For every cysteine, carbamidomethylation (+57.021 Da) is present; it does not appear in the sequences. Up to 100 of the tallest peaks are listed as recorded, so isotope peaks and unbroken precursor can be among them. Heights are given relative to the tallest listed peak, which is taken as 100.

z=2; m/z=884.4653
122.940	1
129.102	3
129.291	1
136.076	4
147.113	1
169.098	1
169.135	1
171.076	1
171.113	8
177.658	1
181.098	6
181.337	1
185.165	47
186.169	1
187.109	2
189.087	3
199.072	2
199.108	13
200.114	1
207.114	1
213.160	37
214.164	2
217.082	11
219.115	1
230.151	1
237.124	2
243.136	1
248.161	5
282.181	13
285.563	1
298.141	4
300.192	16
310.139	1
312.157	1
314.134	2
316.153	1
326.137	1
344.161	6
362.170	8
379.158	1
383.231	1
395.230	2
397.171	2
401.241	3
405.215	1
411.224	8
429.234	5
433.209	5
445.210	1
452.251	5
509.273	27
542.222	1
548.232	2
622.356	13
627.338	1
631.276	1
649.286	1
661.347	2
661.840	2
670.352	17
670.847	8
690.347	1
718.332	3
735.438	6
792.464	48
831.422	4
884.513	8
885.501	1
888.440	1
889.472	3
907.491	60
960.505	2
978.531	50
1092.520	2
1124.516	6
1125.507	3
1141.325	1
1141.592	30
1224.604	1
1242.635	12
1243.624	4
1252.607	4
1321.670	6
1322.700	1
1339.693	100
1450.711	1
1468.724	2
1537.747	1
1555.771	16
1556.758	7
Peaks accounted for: 147.11 is y1 +K | 248.16 is y2 +T | 395.23 is y3 +F | 452.25 is y4 +G | 509.27 is y5 +G | 622.36 is y6 +I | 735.44 is y7 +L | 792.46 is y8 +G | 907.49 is y9 +N[Deamidated] | 978.53 is y10 +A | 1141.59 is y11 +Y | 1242.64 is y12 +T | 1339.69 is y13 +P | 670.35 is y13²⁺ | 1468.72 is y14 +E | 1555.77 is y15 +S | 213.16 is b2 +LV | 300.19 is b3 +S | 429.23 is b4 +E | 627.34 is b6 +PT | 129.10 is y1-H2O | 230.15 is y2-H2O | 889.47 is y9-H2O | 1321.67 is y13-H2O | 661.35 is y13-H2O²⁺ | 661.84 is y13-NH3²⁺ | 1537.75 is y15-H2O | 282.18 is b3-H2O | 411.22 is b4-H2O | 185.17 is a2 | 401.24 is a4 | 169.10 is VS-H2O internal | 171.11 is GL internal | 181.10 is PT-H2O internal | 187.11 is VS internal | 189.09 is SE-CO internal | 199.07 is SE-H2O internal | 199.11 is PT internal | 217.08 is SE internal | 298.14 is VSE-H2O internal | 314.13 is SEP internal | 316.15 is VSE internal | 344.16 is PTY-H2O internal | 362.17 is PTY internal | 433.21 is PTYA internal | 136.08 is immonium Y | 186.17 is a2 iso1 | 200.11 is PT internal iso1 | 214.16 is b2 iso1 | 670.85 is y13²⁺ iso1
Sequence: LVSEPTYAN[Deamidated]GLIGGFTK (99%)
Theoretical neutral mass: 1766.9091 Da
Intensity explained: 89%
Backbone bonds with an ion: 15 of 16
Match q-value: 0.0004
Precursor neutral mass: 1766.916 Da

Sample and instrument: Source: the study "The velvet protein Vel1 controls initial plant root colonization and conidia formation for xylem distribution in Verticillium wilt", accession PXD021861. Biological source: Verticillium dahliae JR2. Recorded for this sample: strain: JR2; material: mycelium; medium: potato dextrose medium; time: 72 h growth; extract: GFP-Trap affinity pull-down. Peptides were produced with trypsin as the protease. The instrument in this experiment was Q Exactive HF. These are deconvoluted peaks, so an ion of higher charge, the precursor included, can appear at its 1+ m/z.